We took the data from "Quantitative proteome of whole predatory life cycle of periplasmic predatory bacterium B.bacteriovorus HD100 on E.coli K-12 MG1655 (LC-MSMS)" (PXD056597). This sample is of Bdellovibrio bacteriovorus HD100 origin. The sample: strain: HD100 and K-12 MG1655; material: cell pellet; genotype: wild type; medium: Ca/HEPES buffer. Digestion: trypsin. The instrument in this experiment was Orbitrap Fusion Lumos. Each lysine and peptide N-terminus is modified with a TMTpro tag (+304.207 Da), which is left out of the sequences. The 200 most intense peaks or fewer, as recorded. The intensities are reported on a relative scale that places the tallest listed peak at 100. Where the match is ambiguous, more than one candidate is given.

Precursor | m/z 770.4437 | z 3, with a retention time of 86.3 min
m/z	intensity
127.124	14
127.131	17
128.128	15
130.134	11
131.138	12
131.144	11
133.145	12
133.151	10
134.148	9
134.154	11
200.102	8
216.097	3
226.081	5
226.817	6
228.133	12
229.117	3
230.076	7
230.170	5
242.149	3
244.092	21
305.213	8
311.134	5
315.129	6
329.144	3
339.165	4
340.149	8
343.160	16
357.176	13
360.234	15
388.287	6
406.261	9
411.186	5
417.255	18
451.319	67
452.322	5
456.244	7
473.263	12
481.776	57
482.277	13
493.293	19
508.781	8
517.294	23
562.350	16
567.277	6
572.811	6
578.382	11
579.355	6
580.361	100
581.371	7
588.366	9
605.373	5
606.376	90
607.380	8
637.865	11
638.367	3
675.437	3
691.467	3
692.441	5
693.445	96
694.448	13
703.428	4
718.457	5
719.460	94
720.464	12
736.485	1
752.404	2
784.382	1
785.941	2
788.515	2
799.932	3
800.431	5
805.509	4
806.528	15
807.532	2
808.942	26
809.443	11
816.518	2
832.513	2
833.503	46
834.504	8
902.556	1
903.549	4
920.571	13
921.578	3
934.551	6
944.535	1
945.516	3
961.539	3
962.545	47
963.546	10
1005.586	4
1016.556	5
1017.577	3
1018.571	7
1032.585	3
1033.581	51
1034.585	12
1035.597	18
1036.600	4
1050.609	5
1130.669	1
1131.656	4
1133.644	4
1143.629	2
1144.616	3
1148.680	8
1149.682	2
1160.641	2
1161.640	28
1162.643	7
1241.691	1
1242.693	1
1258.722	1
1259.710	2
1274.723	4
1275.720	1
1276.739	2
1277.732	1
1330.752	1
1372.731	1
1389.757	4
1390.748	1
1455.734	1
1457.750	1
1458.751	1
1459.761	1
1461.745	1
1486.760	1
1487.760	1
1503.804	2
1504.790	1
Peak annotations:
  451.319 y(1)
  580.361 y(2)
  693.445 y(3)
  806.528 y(4)
  920.571 y(5)
  1035.597 y(6)
  1148.680 y(7)
  1276.739 y(8)
  406.261 b(1)
  493.293 b(2)
  606.376 b(3)
  719.460 b(4)
  833.503 b(5)
  962.545 b(6)
  1033.581 b(7)
  1161.640 b(8)
  1274.723 b(9)
  1389.757 b(10)
  1503.804 b(11)
  562.350 y(2)-H2O
  675.437 y(3)-H2O
  788.515 y(4)-H2O
  902.556 y(5)-H2O
  903.549 y(5)-NH3
  1017.577 y(6)-H2O
  1018.571 y(6)-NH3
  1130.669 y(7)-H2O
  1131.656 y(7)-NH3
  1258.722 y(8)-H2O
  1259.710 y(8)-NH3
  1330.752 y(9)-NH3
  588.366 b(3)-H2O
  944.535 b(6)-H2O
  945.516 b(6)-NH3
  1016.556 b(7)-NH3
  1143.629 b(8)-H2O
  1144.616 b(8)-NH3
  1372.731 b(10)-NH3
  1486.760 b(11)-NH3
  578.382 a(3)
  691.467 a(4)
  805.509 a(5)
  934.551 a(6)
  1005.586 a(7)
  1133.644 a(8)
  200.102 int AQ
  216.097 int NE-CO
  226.081 int NE-H2O
  228.133 int LN
  229.117 int LD
  230.076 int DN
  242.149 int QL
  244.092 int NE
  311.134 int EAQ-H2O
  315.129 int NEA
  329.144 int EAQ
  339.165 int LNE-H2O
  343.160 int LDN
  357.176 int LNE
  456.244 int LDNL
  305.213 cleaved tag
  127.124 tag reporter
  127.131 tag reporter
  128.128 tag reporter
  130.134 tag reporter
  131.138 tag reporter
  131.144 tag reporter
  133.145 tag reporter
  133.151 tag reporter
  134.148 tag reporter
  134.154 tag reporter
  452.322 y(1) isotope
  607.380 b(3) isotope
  694.448 y(3) isotope
  720.464 b(4) isotope
  807.532 y(4) isotope
  834.504 b(5) isotope
  921.578 y(5) isotope
  963.546 b(6) isotope
  1034.585 b(7) isotope
  1036.600 y(6) isotope
  1149.682 y(7) isotope
  1162.643 b(8) isotope
  1275.720 b(9) isotope
  1277.732 y(8) isotope
  1390.748 b(10) isotope
  1487.760 b(11)-NH3 isotope
Ranked matches:
* TSILNEAQLDNLLEK | 0.99
Mods: only the fixed ones
Monoisotopic mass: 2308.3135 Da
Mass error: -1.8 ppm
Cleavages seen: 14 of 14
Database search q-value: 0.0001
Protein's organism: Bdellovibrio bacteriovorus
Residues the ladder does not order: none